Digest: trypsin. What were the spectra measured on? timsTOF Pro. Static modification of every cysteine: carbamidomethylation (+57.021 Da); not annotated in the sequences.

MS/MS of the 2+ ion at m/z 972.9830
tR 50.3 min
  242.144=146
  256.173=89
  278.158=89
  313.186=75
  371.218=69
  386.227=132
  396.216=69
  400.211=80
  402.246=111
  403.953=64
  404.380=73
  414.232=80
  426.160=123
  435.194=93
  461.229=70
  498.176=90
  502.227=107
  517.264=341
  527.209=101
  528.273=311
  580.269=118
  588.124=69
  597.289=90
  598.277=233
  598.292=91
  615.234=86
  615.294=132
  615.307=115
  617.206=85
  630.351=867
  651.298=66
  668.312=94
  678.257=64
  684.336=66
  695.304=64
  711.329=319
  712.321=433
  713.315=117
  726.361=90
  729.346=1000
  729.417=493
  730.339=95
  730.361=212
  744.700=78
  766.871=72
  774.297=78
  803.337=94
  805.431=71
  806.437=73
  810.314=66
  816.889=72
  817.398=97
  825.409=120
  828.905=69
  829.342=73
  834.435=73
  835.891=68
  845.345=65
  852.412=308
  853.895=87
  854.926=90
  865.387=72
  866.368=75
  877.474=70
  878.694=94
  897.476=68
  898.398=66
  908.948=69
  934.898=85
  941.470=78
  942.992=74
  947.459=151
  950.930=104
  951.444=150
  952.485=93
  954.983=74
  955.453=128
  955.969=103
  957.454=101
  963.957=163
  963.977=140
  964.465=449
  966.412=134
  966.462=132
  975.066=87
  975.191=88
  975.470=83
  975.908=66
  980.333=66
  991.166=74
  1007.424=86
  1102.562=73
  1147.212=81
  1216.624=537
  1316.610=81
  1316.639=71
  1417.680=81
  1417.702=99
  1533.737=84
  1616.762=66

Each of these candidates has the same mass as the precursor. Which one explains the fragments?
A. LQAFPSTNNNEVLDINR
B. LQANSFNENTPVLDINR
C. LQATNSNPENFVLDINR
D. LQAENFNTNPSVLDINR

C - LQATNSNPENFVLDINR.

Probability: 0.99
Assigned peaks: 729.346 = b7, 630.351 = y5, 1216.624 = y10, 729.417 = y6, 964.465 = precursor-NH3++, 712.321 = b7-NH3, 517.264 = y4, 711.329 = b7-H2O, 528.273 = b5, 852.412 = y15++, 598.277 = b6-NH3, 242.144 = b2, 963.977 = precursor-H2O++, 955.453 = b9, 615.307 = b6, 402.246 = y3, 1417.702 = y12, 817.398 = y14++ isotope, 597.289 = b6-H2O, 414.232 = b4, 313.186 = b3, 1102.562 = y9-NH3, 816.889 = y14++, 396.216 = b4-H2O